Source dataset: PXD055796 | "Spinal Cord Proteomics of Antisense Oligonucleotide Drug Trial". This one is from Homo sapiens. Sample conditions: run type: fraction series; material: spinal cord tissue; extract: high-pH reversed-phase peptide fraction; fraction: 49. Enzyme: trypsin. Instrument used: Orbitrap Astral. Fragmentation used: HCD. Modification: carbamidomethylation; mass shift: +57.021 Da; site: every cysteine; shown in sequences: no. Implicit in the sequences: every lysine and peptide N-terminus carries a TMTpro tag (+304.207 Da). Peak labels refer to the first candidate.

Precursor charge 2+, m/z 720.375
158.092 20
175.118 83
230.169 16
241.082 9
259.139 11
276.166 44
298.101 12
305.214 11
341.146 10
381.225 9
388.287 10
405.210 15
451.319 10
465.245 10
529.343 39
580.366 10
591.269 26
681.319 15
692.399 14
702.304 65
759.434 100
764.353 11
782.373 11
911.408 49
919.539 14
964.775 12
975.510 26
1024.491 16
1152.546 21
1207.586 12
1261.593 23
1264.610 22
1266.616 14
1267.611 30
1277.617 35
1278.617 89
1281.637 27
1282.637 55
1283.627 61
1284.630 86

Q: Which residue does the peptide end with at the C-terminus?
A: It is arginine (R).

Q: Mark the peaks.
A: y6 759.434, y1 175.118, b5 911.408, y4 529.343, y8 975.510, b7 1152.546, y1-NH3 158.092, b6 1024.491, b3 681.319, whole tag 305.214, b4-H2O 764.353, b4 782.373, b1 465.245

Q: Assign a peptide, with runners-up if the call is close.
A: CTDTELQLR (prob. 0.99)

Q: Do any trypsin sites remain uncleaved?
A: Zero.

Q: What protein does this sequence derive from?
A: Phosphatidylinositol 3,4,5-trisphosphate-dependent Rac exchanger 1 protein (PREX1, Q8TCU6), residues 1314 to 1322.

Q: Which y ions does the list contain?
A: y1, y4, y6 and y8.

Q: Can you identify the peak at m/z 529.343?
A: m/z 529.343 is assigned as y4, that is, the last 4 residues (LQLR), charge 1+.